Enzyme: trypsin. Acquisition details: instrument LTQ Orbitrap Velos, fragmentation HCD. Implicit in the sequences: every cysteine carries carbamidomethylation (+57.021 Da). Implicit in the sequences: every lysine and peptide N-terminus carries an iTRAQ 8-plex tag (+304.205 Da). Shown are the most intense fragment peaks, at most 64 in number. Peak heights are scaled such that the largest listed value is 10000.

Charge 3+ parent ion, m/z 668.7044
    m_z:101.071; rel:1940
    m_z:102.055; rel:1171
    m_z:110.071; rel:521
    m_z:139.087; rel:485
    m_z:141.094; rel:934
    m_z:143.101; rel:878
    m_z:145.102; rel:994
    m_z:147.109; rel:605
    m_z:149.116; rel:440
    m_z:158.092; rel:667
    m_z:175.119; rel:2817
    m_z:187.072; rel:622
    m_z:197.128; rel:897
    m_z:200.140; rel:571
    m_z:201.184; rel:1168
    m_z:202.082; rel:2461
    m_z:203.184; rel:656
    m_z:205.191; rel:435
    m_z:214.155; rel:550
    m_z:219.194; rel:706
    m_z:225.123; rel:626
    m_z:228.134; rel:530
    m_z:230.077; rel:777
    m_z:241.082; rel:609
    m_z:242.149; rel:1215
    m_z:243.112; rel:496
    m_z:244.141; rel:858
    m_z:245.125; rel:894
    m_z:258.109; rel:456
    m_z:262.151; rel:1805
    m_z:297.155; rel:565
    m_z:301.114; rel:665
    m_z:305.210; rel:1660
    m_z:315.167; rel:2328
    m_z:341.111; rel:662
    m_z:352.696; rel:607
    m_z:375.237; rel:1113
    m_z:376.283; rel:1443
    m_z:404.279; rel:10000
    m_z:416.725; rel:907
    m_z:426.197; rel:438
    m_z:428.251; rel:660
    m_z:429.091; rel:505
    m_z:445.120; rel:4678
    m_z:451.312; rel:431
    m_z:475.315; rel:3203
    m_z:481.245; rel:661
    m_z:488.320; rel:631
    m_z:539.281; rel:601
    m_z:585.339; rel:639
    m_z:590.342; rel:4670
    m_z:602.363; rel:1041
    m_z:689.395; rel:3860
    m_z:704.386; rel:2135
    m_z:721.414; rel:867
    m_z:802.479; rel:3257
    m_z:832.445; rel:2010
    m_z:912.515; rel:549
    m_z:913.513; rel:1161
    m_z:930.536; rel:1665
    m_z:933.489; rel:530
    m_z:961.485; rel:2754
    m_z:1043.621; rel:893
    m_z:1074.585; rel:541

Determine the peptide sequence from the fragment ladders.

The precursor ion at m/z 668.7044 carries charge 3+, so its neutral mass is 2003.091 Da.

The y ladder begins at 19.018 (water plus a proton) and is read from the C-terminus:
y1 175.119: +156.101 = R
y2 262.151: +87.032 = S
y3 375.237: +113.086 = L/I
y4 488.320: +113.083 = L/I
y5 602.363: +114.043 = N
y6 689.395: +87.032 = S
y7 802.479: +113.084 = L/I
y8 930.536: +128.057 = Q
y9 1043.621: +113.085 = L/I
Between the last y ion and the whole peptide (MH+): 960.48 = a gap, not read here

b series, reading in from the N-terminus, initial value a proton (1.007):
b1 404.279: +403.272 = V with the terminal +304.21
b2 475.315: +71.036 = A
b3 590.342: +115.027 = D
b4 704.386: +114.044 = N
b5 832.445: +128.059 = Q
b6 961.485: +129.040 = E
b7 1074.585: +113.100 = L/I

Result: VADNQELQLSNLLSR, 2003.095 Da (calculated). Telling L from I takes more than these masses.

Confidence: secure
What each peak is:
101.071,Q immonium
102.055,E immonium
158.092,y1-NH3+
175.119,y1+
187.072,int(AD)
200.140,int(NL-CO)
202.082,int(SN)
214.155,int(LQ-CO)
228.134,int(NL)
230.077,int(DN)
242.149,int(LQ)
243.112,int(NQ)
244.141,y2-H2O+
245.125,y2-NH3+
258.109,int(QE)
262.151,y2+
297.155,int(LSN-H2O)
301.114,int(ADN)
305.210,intact tag
315.167,int(LSN)
375.237,y3+
376.283,a1+
404.279,b1+
428.251,int(LSNL)
475.315,b2+
488.320,y4+
585.339,y5-NH3+
590.342,b3+
602.363,y5+
689.395,y6+
704.386,b4+
802.479,y7+
832.445,b5+
912.515,y8-H2O+
913.513,y8-NH3+
930.536,y8+
933.489,a6+
961.485,b6+
1043.621,y9+
1074.585,b7+